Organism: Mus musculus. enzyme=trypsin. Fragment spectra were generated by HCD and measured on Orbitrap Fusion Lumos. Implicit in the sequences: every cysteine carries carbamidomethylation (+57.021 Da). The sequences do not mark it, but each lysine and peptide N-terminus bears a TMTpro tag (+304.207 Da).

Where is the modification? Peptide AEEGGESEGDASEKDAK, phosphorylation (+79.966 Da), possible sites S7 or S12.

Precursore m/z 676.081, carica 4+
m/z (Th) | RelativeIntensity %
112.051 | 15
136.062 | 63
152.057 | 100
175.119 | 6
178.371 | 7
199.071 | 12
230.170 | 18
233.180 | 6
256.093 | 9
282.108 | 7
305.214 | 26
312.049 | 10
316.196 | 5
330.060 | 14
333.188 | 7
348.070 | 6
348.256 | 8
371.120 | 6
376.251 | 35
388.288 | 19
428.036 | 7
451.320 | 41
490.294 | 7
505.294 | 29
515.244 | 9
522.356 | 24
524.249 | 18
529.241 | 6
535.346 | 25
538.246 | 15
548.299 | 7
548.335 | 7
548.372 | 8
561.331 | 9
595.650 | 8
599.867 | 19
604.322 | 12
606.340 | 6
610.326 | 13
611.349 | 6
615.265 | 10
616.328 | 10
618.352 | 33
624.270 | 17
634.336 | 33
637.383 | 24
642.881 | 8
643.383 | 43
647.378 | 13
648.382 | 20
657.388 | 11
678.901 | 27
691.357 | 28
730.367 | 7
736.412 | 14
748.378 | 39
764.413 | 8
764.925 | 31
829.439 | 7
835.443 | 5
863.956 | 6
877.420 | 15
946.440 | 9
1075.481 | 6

The site is S7, and the peptide is written AEEGGES(+79.97)EGDASEKDAK. The observation of y6^2 at 643.383, y7^2 at 678.901 and y9^2 at 764.925 is consistent with S7 and inconsistent with S12.

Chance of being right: 99%
Fragment assignments:
451.320  y1
522.356  y2
637.383  y3
535.346  y4^2
599.867  y5^2
643.383  y6^2
678.901  y7^2
736.412  y8^2
764.925  y9^2
829.439  y10^2
376.251  b1
505.294  b2
634.336  b3
691.357  b4
748.378  b5
877.420  b6
863.956  y11-H3PO4^2
616.328  b3-H2O
730.367  b5-H2O
946.440  b7-H3PO4
1075.481  b8-H3PO4
348.256  a1
606.340  a3
548.335  int. KD
764.413  int. SEKD
305.214  cleaved tag